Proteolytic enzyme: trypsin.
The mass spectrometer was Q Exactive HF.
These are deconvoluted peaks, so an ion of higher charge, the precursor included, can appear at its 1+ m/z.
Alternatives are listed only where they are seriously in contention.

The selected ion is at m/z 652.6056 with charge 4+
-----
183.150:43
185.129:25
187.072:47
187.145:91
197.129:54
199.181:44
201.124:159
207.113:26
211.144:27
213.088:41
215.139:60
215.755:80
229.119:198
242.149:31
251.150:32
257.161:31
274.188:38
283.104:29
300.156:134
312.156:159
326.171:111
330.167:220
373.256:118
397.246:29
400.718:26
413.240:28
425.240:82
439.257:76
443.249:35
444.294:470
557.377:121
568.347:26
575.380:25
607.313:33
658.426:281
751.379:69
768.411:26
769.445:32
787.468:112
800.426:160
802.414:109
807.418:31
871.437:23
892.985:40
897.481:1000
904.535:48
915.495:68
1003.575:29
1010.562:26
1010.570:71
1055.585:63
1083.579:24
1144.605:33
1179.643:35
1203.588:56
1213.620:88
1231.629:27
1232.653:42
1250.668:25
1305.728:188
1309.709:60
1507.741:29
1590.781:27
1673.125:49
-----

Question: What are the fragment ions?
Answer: 274.188 y2 | 373.256 y3 | 444.294 y4 | 557.377 y5 | 658.426 y6 | 787.468 y7 | 1179.643 y11 | 1250.668 y12 | 229.119 b2 | 330.167 b3 | 443.249 b4 | 768.411 b7 | 257.161 y2-17 | 1232.653 y12-18 | 312.156 b3-18 | 425.240 b4-18 | 201.124 a2 | 326.171 internal PVE | 439.257 internal LPVE

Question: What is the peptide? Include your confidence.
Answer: VETLPVELPEHIASASFETLAVVR [firm]

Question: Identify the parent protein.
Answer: Vitellogenin 7 precursor (vtg7, A3KMS4), residues 897 to 920.